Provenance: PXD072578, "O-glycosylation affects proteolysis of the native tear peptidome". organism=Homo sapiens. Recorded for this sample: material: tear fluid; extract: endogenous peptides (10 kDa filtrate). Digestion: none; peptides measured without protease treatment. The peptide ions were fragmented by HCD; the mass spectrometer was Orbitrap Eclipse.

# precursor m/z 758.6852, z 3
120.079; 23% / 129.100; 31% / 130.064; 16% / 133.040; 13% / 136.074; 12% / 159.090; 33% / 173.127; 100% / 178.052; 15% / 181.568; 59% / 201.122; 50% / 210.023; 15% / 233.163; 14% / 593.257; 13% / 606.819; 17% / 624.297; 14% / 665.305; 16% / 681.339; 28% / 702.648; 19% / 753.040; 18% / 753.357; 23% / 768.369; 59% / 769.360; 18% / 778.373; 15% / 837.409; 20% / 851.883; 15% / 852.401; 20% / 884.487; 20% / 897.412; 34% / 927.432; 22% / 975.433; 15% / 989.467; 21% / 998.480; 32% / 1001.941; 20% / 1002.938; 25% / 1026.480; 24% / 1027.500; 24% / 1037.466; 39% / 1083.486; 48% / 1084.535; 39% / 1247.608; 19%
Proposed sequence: SLANWM(+15.99)C(+57.02)LAKWESGYNTRA
Confidence: 90%
Lower-ranked matches: none found
Modified residues: oxidation on M6 and carbamidomethylation on C7; Molecular formula: C99H148N28O30S2; Mass error: -0.9 ppm; Share of listed intensity explained: 45%; Source protein: Lysozyme C (LYZ, P61626); Residues: 42-60; Precursor neutral mass: 2273.034 Da; Order not shown by the fragments: S1-L2, N4-W5, C7-K10, G14-A19
Assigned peaks: 681.339: y6+, 768.369: y7+ +S, 897.412: y8+ +E, 1083.486: y9+ +W, 778.373: y13++, 851.883: y14++ +M(+15.99), 1001.941: y16++ +NW, 1037.466: y17++ +A, 201.122: b2+ +SL, 769.360: y13-H2O++, 173.127: a2+, 136.074: Imm-Y, 159.090: Imm-W